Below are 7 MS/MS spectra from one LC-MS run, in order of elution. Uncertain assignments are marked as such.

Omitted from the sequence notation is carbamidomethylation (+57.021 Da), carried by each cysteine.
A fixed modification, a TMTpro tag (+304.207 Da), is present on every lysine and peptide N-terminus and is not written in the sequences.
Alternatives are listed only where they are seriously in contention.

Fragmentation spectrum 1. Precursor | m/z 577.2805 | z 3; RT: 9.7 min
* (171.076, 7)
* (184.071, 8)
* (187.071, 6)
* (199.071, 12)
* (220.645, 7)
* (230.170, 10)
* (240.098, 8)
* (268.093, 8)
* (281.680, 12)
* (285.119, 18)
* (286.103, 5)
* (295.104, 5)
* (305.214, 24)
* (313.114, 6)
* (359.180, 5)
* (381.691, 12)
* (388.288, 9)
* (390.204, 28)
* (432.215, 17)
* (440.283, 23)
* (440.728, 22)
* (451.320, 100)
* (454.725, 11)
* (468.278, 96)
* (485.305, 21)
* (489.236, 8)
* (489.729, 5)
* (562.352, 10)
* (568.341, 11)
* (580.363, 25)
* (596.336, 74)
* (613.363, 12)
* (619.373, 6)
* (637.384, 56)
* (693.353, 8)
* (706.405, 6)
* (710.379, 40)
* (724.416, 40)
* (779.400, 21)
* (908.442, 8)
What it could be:
#1 YQNS(ph)ESGEK, 0.99
Monoisotopic mass: 1728.8217 Da
Mass error: -1.2 ppm
Protein match: Y-box-binding protein 1 (YBX1, P67809)
Position in protein: 162-170
Peak identities:
187.071	GE internal
281.680	y2-H2O++
305.214	intact tag
440.283	a1
451.320	y1
468.278	b1
562.352	y2-H2O
568.341	a2
580.363	y2
596.336	b2
619.373	y3-H2O
637.384	y3
693.353	b3-NH3
706.405	y4-H2O
710.379	b3
724.416	y4
779.400	b4-H3PO4
908.442	b5-H3PO4

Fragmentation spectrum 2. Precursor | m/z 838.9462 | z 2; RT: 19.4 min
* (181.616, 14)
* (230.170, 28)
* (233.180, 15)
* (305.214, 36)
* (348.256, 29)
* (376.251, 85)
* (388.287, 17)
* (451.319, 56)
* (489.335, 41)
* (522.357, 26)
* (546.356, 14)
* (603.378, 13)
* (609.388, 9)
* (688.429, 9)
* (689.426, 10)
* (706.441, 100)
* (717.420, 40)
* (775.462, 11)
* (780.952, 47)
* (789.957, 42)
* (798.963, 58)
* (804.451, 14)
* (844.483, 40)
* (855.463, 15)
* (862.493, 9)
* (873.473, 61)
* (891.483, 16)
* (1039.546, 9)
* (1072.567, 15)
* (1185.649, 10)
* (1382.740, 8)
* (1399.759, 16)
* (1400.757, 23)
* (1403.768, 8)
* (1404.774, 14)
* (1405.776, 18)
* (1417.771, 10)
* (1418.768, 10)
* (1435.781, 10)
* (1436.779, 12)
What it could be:
#1 ALGGNSS(ph)PSAK, 0.99
Monoisotopic mass: 1675.8791 Da
Mass error: -0.8 ppm
Protein match: Large ribosomal subunit protein P2 (RPLP2, P05387)
Position in protein: 11-21
Peak identities:
305.214	intact tag
348.256	a1
376.251	b1
451.319	y1
489.335	b2
522.357	y2
546.356	b3
603.378	b4
609.388	y3
688.429	y4-H2O
689.426	a5
706.441	y4
717.420	b5
775.462	y5-H3PO4
789.957	p-H3PO4++
804.451	b6
862.493	y6-H3PO4
873.473	b7-H3PO4

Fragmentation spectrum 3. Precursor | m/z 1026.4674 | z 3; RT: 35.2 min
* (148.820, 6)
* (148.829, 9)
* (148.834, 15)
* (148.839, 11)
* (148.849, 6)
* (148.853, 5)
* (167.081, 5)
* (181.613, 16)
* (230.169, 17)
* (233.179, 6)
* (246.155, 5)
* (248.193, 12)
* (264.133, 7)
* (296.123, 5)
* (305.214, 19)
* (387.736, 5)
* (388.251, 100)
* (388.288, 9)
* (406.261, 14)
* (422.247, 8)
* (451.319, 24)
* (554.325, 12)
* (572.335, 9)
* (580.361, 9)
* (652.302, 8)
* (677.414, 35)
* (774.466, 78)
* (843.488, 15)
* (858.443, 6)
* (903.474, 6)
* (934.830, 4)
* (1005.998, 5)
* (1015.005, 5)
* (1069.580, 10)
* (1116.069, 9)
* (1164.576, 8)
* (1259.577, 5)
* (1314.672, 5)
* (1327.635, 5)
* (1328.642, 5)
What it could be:
#1 T(ph)PS(ph)PKEEDEEPES(ph)PPEK, 0.30
Peak identities:
305.214	intact tag
387.736	y4++
422.247	y5-H3PO4++
451.319	y1
580.361	y2
652.302	b3-H3PO4
677.414	y3
774.466	y4
843.488	y5-H3PO4
903.474	PKEED internal
1069.580	y7-H3PO4

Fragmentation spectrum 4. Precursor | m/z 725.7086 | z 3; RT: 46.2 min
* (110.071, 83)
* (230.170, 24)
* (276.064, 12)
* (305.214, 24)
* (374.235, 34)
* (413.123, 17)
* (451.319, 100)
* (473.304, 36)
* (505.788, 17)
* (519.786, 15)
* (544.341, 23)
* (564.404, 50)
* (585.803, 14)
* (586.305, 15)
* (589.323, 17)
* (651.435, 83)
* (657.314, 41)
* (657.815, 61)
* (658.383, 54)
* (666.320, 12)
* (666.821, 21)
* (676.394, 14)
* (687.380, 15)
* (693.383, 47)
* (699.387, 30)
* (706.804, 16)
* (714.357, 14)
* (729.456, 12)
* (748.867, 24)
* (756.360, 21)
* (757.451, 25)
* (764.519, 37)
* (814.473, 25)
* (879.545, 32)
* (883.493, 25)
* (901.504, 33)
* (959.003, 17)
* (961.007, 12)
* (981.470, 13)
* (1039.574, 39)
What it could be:
#1 S(ph)VANVGSHCDLSLK, 0.99
Monoisotopic mass: 2174.1052 Da
Mass error: -0.6 ppm
Protein match: Filamin-A (FLNA, P21333)
Position in protein: 2152-2165
Peak identities:
110.071	immonium H
276.064	CD internal
305.214	intact tag
413.123	HCD internal
451.319	y1
473.304	b2-H3PO4
519.786	b8-H3PO4++
544.341	b3-H3PO4
564.404	y2
651.435	y3
657.314	b10-H3PO4++
657.815	b10-H3PO4++ isotope
658.383	b4-H3PO4
756.360	b4
757.451	b5-H3PO4
764.519	y4
814.473	b6-H3PO4
879.545	y5
901.504	b7-H3PO4
981.470	b7-H2O
1039.574	y6

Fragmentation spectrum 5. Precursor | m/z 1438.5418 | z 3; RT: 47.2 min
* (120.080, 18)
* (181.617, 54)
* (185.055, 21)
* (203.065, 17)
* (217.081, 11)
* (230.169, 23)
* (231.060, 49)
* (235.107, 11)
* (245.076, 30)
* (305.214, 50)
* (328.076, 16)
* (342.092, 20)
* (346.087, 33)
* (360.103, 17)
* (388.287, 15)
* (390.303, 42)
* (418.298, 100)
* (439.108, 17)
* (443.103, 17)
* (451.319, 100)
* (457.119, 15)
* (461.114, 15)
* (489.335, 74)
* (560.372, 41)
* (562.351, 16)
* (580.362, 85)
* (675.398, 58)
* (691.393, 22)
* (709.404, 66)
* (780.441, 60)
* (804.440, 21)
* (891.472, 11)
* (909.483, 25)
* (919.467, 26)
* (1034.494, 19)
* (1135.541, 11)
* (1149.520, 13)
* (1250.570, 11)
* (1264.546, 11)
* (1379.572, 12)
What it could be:
#1 LAADEDDDDDDEEDDDEDDDDDDFDDE(-h2o)EAEEK, 0.50
#2 LAADEDDDDDDEEDDDEDDDDDDFDD(-h2o)EEAEEK, 0.25
Peak identities under the best match:
120.080	immonium F
203.065	DD-CO internal
217.081	DE-CO internal
231.060	DD internal
245.076	DE internal
305.214	intact tag
342.092	DDE(-h2o) internal
346.087	DDD internal
360.103	DED internal
390.303	a1
418.298	b1
451.319	y1
461.114	DDDD internal
489.335	b2
560.372	b3
562.351	y2-H2O
580.362	y2
675.398	b4
691.393	y3-H2O
709.404	y3
780.441	y4
804.440	b5
891.472	y5-H2O
909.483	y5
919.467	b6
1034.494	b7
1135.541	y7
1149.520	b8
1250.570	y8
1264.546	b9
1379.572	b10

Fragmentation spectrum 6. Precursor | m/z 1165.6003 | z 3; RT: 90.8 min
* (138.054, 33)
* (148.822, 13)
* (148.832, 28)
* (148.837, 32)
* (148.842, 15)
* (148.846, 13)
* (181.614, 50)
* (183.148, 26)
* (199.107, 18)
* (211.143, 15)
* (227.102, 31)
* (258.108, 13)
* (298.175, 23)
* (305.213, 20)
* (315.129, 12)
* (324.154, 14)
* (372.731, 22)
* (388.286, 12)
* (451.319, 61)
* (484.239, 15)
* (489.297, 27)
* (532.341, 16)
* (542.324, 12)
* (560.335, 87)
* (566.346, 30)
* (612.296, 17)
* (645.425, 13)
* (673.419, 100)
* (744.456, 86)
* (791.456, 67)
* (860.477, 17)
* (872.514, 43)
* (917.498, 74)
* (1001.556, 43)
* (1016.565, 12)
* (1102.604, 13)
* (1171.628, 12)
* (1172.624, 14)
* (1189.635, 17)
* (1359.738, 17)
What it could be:
#1 PSALAQETSLGAPEPLSGEQLVGS(ph)PQDK, 0.99
Monoisotopic mass: 3493.7839 Da
Mass error: -1.4 ppm
Protein match: DNA excision repair protein ERCC-6-like (ERCC6L, Q2NKX8)
Position in protein: 1165-1192
Peak identities:
183.148	PL-CO internal
199.107	PE-CO internal
211.143	PL internal
227.102	PE internal
258.108	QE internal
298.175	PLS internal
305.213	intact tag
315.129	GEQ internal
324.154	PEP internal
451.319	y1
484.239	PLSGE internal
489.297	b2
532.341	a3
542.324	b3-H2O
560.335	b3
566.346	y2
612.296	PLSGEQ internal
645.425	a4
673.419	b4
744.456	b5
791.456	y4
860.477	y5-H3PO4
872.514	b6
917.498	y6-H3PO4
1001.556	b7
1016.565	y7-H3PO4
1102.604	b8
1171.628	b9-H2O
1172.624	b9-H2O isotope
1189.635	b9
1359.738	b11

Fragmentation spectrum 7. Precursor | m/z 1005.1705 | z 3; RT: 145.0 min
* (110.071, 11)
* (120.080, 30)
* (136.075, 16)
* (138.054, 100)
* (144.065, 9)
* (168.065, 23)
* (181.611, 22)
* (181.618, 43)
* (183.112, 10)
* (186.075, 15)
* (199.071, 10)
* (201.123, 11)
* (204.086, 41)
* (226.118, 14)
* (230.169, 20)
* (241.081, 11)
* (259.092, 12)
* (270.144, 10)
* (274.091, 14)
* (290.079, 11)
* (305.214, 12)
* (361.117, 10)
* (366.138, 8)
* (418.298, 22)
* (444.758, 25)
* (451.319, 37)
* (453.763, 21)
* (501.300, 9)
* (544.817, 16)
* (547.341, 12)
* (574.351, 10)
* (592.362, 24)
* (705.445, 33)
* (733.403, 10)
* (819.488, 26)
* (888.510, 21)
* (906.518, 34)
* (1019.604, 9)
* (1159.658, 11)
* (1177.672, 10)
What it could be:
#1 ISSINSISALCEATGADVEEVATAIGM, 0.90
Monoisotopic mass: 3012.4956 Da
Mass error: -2.0 ppm
Protein match: UDP-glucose 6-dehydrogenase (UGDH, O60701)
Position in protein: 231-257
Peak identities:
305.214	intact tag
361.117	CEA internal
418.298	b1
574.351	b3-H2O
592.362	b3
705.445	b4
819.488	b5
888.510	b6-H2O
906.518	b6
1019.604	b7
1159.658	b9-H2O
1177.672	b9

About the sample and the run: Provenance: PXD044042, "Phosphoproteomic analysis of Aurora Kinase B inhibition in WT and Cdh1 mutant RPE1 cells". The sample derives from Homo sapiens. The study asks how inhibition of Aurora kinase B with barasertib changes protein phosphorylation in wild-type and Cdh1 mutant RPE1 cells. Conditions were multiplexed with TMT16 labelling, and phosphopeptides were enriched and analysed; both runs hold the pooled labelled mix. Experimental condition: strain: RPE1; material: cells; tmt mix: wild type and Cdh1 mutant, barasertib and untreated. Digestion: trypsin. The instrument was Orbitrap Eclipse, and the fragmentation method was HCD.